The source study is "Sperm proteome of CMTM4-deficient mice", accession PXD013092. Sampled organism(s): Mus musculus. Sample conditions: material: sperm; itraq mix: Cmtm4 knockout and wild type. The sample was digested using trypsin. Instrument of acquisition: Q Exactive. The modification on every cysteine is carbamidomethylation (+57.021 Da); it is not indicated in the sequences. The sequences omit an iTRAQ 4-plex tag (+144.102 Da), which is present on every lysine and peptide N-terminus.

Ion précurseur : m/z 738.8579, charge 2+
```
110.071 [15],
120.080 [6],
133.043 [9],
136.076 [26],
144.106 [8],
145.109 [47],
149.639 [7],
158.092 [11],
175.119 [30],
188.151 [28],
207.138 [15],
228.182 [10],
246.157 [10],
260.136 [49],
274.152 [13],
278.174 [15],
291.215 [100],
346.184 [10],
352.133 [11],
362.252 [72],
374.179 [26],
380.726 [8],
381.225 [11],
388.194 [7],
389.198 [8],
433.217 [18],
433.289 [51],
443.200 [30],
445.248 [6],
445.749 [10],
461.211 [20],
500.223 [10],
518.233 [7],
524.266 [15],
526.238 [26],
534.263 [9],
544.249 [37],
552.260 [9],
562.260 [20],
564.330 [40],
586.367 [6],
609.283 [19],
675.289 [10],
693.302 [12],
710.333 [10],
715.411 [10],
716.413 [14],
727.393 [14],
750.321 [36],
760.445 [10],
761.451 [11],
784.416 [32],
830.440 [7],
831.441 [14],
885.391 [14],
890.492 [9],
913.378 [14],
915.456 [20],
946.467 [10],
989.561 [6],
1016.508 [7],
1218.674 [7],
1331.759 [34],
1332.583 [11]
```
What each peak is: 136.076 = Imm-Y | 145.109 = intact tag | 260.136 = b1+ | 291.215 = y1+ | 346.184 = a2+ | 352.133 = internal MGY | 362.252 = y2+ | 374.179 = b2+ | 433.217 = a3+ | 433.289 = y3+ | 443.200 = b3-H2O+ | 461.211 = b3+ | 534.263 = a4+ | 544.249 = b4-H2O+ | 562.260 = b4+ | 564.330 = y4+ | 675.289 = b5-H2O+ | 693.302 = b5+ | 727.393 = y5+ | 750.321 = b6+ | 784.416 = y6+ | 885.391 = a7+ | 913.378 = b7+ | 915.456 = y7+ | 1016.508 = y8+
Top candidate: DNSTMGYMAAK
Posterior probability: 0.99
Mods: only the fixed ones
Chemical formula: C56[13C]6H101N15[15N]2O20S2
Calculated monoisotopic mass: 1475.6992 Da
Error: +1.4 ppm
Share of listed intensity explained: 60%
Backbone bonds with an ion: 10 of 10
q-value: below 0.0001
Protein's organism: Mus musculus
Neutral mass: 1475.701 Da
Residues whose order the peaks leave open: none